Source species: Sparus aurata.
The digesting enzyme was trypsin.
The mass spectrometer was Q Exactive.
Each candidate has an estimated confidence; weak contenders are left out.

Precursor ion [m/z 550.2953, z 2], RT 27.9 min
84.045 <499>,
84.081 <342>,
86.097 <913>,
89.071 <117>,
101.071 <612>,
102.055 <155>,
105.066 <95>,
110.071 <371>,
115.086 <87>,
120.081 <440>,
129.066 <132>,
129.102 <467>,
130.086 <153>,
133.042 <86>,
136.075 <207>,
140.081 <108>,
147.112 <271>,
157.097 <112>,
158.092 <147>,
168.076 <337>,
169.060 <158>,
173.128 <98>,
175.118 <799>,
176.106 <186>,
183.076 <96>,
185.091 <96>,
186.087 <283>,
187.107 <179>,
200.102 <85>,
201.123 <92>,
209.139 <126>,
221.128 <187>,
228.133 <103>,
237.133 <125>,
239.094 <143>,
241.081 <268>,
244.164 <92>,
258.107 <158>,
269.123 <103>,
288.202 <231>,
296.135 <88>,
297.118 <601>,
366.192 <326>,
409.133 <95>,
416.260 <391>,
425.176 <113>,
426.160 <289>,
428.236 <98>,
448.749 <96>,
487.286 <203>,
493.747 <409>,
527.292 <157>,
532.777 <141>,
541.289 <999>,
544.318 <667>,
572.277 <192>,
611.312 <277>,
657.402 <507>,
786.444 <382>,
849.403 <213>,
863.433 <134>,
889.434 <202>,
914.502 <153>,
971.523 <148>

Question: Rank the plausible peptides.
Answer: QGQELQQIR, 99%

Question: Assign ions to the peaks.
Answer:
541.289,precursor-18^2
86.097,L/I immonium
175.118,y1
544.318,y4
101.071,a1
297.118,b3-17
657.402,y5
84.045,E-18 immonium
416.260,y3
786.444,y6
168.076,b2-18
426.160,b4-17
186.087,b2
288.202,y2
169.060,b2-17
258.107,int. QE
527.292,y4-17
102.055,E immonium
914.502,y7
971.523,y8
158.092,a2
425.176,b4-18
448.749,y7-18^2
296.135,b3-18

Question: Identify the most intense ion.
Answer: The identity of the m/z 541.289 peak is precursor-18^2: the whole peptide after loss of water.